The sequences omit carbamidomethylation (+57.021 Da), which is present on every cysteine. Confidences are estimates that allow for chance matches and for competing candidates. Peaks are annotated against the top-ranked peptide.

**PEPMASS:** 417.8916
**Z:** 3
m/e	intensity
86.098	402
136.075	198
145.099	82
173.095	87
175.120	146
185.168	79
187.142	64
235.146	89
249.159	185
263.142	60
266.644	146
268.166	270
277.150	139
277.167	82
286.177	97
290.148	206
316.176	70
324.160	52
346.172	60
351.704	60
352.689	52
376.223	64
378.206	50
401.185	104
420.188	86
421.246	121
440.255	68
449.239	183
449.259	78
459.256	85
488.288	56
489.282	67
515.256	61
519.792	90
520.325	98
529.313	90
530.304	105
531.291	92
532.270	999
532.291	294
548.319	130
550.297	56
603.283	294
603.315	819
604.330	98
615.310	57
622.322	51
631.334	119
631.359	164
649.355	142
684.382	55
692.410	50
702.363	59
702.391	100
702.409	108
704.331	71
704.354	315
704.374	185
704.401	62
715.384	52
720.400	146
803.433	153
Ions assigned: 175.12 = y1 +R; 290.15 = y2 +D; 532.27 = y4 +IE; 266.64 = y4++; 603.32 = y5 +A; 704.35 = y6 +T; 352.69 = y6++; 803.43 = y7 +V; 173.10 = b2 +AT; 286.18 = b3 +L; 449.24 = b4 +Y; 548.32 = b5 +V; 649.36 = b6 +T; 720.40 = b7 +A; 401.19 = y3-H2O; 515.26 = y4-NH3; 531.29 = y9-H2O++; 268.17 = b3-H2O; 530.30 = b5-H2O; 631.33 = b6-H2O; 702.39 = b7-H2O; 145.10 = a2; 421.25 = a4; 235.15 = int. YV-CO; 263.14 = int. YV; 376.22 = int. LYV; 378.21 = int. TLY; 86.10 = imm(L/I); 136.08 = imm(Y)
Best candidate: ATLYVTAIEDR [near certain, 99%]
Mods: none; Molecular formula: C55H90N14O19; Precursor error: +1.8 ppm; Matched intensity: 64%; Bonds covered: 8 of 10; From protein: Protein arginine N-methyltransferase 1 (PRMT1, Q99873); Organism: Homo sapiens; Order not shown by the fragments: A1-T2, I8-E9

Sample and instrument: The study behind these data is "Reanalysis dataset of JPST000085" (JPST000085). Sample source (organism): Homo sapiens. Recorded for this sample: strain: 585A1 induced pluripotent stem cell line; material: cells. Protease used: trypsin. The instrument in this experiment was TripleTOF 5600.